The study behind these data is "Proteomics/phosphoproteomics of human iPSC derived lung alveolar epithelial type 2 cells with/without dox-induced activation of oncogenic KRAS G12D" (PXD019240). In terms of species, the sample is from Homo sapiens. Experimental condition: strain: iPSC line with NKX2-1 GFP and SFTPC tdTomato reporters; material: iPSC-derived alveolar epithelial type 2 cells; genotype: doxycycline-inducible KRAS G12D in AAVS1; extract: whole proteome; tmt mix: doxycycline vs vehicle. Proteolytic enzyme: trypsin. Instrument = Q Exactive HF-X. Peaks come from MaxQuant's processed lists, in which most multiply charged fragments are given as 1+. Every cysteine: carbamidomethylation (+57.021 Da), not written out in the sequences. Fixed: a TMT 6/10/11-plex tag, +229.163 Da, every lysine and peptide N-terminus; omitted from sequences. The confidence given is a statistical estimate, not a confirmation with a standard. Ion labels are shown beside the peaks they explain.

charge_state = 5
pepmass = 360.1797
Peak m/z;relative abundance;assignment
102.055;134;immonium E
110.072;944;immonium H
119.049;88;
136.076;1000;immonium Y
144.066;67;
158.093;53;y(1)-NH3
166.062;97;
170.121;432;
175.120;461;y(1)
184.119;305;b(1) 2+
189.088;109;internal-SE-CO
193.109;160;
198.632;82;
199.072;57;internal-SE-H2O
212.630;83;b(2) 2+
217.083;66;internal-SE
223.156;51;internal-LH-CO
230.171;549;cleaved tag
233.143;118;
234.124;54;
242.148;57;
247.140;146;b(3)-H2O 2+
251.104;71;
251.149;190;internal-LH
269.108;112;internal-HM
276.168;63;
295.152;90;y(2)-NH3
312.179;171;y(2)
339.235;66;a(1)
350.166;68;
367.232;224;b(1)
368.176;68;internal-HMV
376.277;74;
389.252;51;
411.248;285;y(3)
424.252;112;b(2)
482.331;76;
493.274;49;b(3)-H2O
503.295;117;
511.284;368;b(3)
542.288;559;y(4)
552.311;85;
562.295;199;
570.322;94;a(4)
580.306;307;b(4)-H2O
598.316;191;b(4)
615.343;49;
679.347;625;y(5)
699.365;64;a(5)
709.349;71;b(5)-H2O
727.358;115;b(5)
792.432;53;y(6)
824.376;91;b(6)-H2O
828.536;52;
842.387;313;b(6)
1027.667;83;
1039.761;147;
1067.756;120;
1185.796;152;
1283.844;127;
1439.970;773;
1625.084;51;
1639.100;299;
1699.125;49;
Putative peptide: HGSSEDYLHMVHR (0.99)
PTMs: only the fixed ones
Calculated mass: 1795.8627 Da
Precursor mass error: -0.3 ppm
Share of listed intensity explained: 68%
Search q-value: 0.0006
Protein's organism: Homo sapiens